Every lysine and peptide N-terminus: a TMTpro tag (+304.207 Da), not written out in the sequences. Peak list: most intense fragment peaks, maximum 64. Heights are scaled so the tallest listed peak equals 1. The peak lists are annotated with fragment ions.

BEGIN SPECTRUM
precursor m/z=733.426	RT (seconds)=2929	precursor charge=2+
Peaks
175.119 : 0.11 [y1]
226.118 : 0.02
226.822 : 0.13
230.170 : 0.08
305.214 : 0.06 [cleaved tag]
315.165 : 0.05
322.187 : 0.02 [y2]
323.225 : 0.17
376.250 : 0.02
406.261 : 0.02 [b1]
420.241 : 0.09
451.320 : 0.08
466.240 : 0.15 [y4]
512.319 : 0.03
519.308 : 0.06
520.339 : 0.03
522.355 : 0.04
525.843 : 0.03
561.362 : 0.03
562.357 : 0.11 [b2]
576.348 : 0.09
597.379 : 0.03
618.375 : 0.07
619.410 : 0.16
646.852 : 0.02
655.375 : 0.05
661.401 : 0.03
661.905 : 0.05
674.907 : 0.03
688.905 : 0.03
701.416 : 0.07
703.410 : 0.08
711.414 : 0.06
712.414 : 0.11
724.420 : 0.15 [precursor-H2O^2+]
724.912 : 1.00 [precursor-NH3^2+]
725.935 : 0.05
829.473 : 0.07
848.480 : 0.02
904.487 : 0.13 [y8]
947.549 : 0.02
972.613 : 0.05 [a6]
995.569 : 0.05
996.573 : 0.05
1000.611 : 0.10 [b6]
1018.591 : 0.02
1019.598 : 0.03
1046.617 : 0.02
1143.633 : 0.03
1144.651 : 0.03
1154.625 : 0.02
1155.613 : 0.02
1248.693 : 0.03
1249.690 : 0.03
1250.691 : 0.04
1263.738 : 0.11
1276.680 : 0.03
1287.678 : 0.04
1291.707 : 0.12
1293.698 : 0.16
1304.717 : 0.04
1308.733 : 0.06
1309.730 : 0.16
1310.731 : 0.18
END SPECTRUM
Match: TRPVLEGSFR
Posterior probability: 95%
Modifications: only the fixed ones
Elemental formula: C59[13C]7H109N17[15N]2O18
Theoretical neutral mass: 1464.8374 Da
Explained intensity: 37%
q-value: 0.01
Measured neutral mass: 1464.837 Da

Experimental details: Protease for the digest: trypsin. Data acquired on Orbitrap Fusion Lumos.